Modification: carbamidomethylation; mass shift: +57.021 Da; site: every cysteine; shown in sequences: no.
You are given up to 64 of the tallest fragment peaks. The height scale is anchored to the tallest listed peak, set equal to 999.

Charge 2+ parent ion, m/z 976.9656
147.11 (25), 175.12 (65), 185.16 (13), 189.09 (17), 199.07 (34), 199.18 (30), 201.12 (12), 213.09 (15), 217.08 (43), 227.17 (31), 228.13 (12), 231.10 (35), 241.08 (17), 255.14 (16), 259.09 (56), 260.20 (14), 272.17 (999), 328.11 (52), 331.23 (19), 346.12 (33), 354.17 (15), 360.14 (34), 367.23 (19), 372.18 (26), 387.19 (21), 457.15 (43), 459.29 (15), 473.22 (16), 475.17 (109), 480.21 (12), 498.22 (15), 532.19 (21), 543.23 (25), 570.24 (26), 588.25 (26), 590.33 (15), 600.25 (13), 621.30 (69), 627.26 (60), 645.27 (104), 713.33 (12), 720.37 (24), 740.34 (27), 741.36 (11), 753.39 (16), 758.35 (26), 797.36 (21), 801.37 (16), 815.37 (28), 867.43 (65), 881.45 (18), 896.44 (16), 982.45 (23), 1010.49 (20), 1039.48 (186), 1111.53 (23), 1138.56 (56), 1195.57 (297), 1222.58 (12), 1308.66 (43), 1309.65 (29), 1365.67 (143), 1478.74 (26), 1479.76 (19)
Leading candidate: DTEELGIGVGDFVSFDPR, 99%
Calculated monoisotopic mass: 1951.9163 Da
Precursor mass error: +0.2 ppm
Bond coverage: 15 of 17
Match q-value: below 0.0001
Protein's organism: Bacillus atrophaeus
Observed mass: 1951.917 Da
Residues the ladder does not order: D1-T2, S14-F15
Fragment matches:
147.11 25 none
175.12 65 y1
185.16 13 none
189.09 17 a2
199.07 34 b2-H2O
199.18 30 none
201.12 12 none
213.09 15 int(DP)
217.08 43 b2
227.17 31 none
228.13 12 int(GIG)
231.10 35 int(TE)
241.08 17 int(EE-H2O)
255.14 16 y2-NH3
259.09 56 int(EE)
260.20 14 none
272.17 999 y2
328.11 52 b3-H2O
331.23 19 none
346.12 33 b3
354.17 15 int(EEL-H2O)
360.14 34 int(TEE)
367.23 19 none
372.18 26 int(EEL)
387.19 21 y3
457.15 43 b4-H2O
459.29 15 none
473.22 16 int(TEEL)
475.17 109 b4
480.21 12 none
498.22 15 none
532.19 21 none
543.23 25 none
570.24 26 b5-H2O
588.25 26 b5
590.33 15 none
600.25 13 none
621.30 69 y5
627.26 60 b6-H2O
645.27 104 b6
713.33 12 none
720.37 24 y6
740.34 27 b7-H2O
741.36 11 none
753.39 16 none
758.35 26 b7
797.36 21 b8-H2O
801.37 16 none
815.37 28 b8
867.43 65 y7
881.45 18 none
896.44 16 b9-H2O
982.45 23 y8
1010.49 20 none
1039.48 186 y9
1111.53 23 none
1138.56 56 y10
1195.57 297 y11
1222.58 12 none
1308.66 43 y12
1309.65 29 none
1365.67 143 y13
1478.74 26 none
1479.76 19 none

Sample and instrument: Taxon: Bacillus atrophaeus ATCC 9372. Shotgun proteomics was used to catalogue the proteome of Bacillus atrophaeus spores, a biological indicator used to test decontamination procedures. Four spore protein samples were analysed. Experimental condition: strain: ATCC 9372; material: spores; extract: SDS-PAGE single band, trypsin digest. Enzyme used for proteolysis: trypsin. Note that the instrument was Q Exactive HF.